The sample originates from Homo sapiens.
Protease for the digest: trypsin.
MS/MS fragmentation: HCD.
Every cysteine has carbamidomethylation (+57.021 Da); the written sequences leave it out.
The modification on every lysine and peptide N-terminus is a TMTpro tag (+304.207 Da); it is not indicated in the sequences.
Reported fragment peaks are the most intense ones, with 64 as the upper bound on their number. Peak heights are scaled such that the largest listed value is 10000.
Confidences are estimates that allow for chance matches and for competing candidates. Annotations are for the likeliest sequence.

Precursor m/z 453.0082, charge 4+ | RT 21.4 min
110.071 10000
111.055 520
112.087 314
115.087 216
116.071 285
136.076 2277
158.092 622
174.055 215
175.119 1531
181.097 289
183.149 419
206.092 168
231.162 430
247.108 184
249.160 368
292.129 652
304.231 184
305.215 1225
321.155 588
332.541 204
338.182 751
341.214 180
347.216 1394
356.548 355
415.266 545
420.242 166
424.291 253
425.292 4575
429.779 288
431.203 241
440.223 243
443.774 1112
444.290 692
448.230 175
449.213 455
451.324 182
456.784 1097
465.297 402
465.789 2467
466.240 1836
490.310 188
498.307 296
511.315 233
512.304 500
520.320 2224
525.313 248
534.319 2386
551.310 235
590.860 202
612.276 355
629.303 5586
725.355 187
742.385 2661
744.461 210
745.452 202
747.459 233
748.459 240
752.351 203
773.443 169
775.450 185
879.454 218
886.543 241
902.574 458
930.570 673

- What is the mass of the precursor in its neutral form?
  It is 1808.004 Da, since (m/z − 1.00728) × 4 gives that value.

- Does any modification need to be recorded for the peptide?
  No, none.

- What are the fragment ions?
  175.12 y_1; 338.18 y_2; 466.24 y_3; 629.30 y_4; 742.39 y_5; 879.45 y_6; 440.22 y_6^2; 231.16 b_1^2; 415.27 b_5^2; 930.57 b_6; 465.79 b_6^2; 534.32 b_7^2; 356.55 b_7^3; 590.86 b_8^2; 158.09 y_1-NH3; 321.16 y_2-NH3; 448.23 y_3-H2O; 449.21 y_3-NH3; 612.28 y_4-NH3; 725.36 y_5-NH3; 456.78 b_6-H2O^2; 525.31 b_7-H2O^2; 902.57 a_6; 292.13 internal YQ; 110.07 imm H; 112.09 imm R-NH3; 136.08 imm Y; 305.22 intact tag

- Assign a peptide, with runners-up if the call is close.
  RPITGTHLYQYR
Posterior probability: 99%

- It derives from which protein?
  StAR-related lipid transfer protein 7, mitochondrial (STARD7, Q9NQZ5), residues 155 to 166.

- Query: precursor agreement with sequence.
  Theoretical m/z 453.0077; mass error +1.0 ppm.

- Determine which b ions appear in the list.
  b1, b5, b6, b7 and b8.

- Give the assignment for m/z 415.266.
  The m/z 415.266 peak is b_5^2, meaning the first 5 residues (RPITG), charge 2+.